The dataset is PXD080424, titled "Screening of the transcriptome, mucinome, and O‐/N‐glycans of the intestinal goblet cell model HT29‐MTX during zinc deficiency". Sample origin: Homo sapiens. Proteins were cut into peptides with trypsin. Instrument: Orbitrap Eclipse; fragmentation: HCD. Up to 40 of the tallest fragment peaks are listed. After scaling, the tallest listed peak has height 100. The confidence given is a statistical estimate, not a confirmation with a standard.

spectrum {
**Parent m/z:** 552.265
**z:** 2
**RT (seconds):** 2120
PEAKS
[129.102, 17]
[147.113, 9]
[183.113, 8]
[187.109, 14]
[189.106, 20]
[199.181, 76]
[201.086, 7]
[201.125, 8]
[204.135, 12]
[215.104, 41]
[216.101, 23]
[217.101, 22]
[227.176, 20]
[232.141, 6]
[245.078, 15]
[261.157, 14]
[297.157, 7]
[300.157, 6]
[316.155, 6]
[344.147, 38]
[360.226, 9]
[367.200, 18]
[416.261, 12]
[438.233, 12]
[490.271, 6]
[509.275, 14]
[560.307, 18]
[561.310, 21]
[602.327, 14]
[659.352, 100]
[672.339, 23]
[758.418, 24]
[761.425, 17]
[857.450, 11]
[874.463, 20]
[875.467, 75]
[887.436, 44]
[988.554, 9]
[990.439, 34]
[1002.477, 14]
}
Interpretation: ICSQYAAYGK
Confidence: 99%
Elemental formula: C49H74N12O15S
Share of listed intensity explained: 28%
Bond coverage: 8 of 9
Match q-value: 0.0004
From protein: Vitamin D-binding protein (GC, Q3MHN5)
Residues: 219-228
Precursor neutral mass: 1102.515 Da
Explained peaks:
147.11  y1
204.14  y2
367.20  y3
438.23  y4
509.28  y5
672.34  y6
887.44  y8
990.44  y9
217.10  b2
129.10  y1-H2O
187.11  y2-NH3
189.11  a2